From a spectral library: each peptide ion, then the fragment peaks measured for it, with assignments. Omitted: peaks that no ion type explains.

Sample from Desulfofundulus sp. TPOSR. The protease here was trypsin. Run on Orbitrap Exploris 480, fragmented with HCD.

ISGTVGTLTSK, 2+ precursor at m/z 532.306
129.103	999	y1-H2O
173.129	98	a2
201.124	97	b2
335.193	43	y3
606.347	150	y6
705.417	85	y7
806.463	24	y8
845.475	33	y9-H2O
863.487	198	y9
932.511	72	y10-H2O
950.519	295	y10
Match confidence: 99%

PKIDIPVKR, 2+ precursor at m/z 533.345
175.120	216	y1
226.156	459	b2
339.240	176	b3
420.773	58	y7 2+
454.268	122	b4
484.817	324	y8 2+
499.336	376	y4
567.354	100	b5
612.421	511	y5
727.450	593	y6
840.533	999	y7
968.633	137	y8
Match confidence: 99%

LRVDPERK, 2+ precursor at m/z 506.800
112.087	22	imm R-NH3
129.103	97	y1-H2O
147.114	31	y1
213.087	22	int(DP)
253.167	106	b2-NH3
270.191	44	b2
303.216	60	y2
383.205	27	int(PER)
433.749	107	b7 2+
441.744	21	y7-NH3 2+
484.290	999	b4
497.794	142	precursor-H2O 2+
498.289	294	precursor-NH3 2+
512.289	41	y4-NH3
529.311	775	y4
644.334	23	y5
710.380	70	b6
743.410	79	y6
Match confidence: 99%